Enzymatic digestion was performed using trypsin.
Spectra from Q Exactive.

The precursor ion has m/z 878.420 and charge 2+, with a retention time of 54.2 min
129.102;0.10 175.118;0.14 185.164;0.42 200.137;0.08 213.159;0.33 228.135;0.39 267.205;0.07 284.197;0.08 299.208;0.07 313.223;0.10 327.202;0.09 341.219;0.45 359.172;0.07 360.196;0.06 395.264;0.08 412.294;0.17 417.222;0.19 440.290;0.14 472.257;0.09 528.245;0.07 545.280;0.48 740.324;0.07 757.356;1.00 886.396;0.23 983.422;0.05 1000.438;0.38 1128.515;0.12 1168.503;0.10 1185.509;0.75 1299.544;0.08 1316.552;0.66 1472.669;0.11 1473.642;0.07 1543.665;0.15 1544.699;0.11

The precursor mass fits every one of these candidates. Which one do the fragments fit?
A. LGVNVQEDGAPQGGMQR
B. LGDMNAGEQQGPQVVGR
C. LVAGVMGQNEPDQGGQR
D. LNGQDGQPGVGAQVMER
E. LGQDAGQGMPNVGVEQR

LVAGVMGQNEPDQGGQR, labeled C.

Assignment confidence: 99%
Peak identities: y1 at 175.118, y3 at 360.196, y4 at 417.222, y5 at 545.280, y7 at 757.356, y8 at 886.396, y9 at 1000.438, y10 at 1128.515, y11 at 1185.509, y12 at 1316.552, y14 at 1472.669, y15 at 1543.665, b2 at 213.159, b3 at 284.197, b4 at 341.219, b5 at 440.290, y5-NH3 at 528.245, y7-NH3 at 740.324, y9-NH3 at 983.422, y11-NH3 at 1168.503, y12-NH3 at 1299.544, a2 at 185.164, a4 at 313.223, internal-VAG at 228.135, internal-VAGV at 327.202, internal-AGVM at 359.172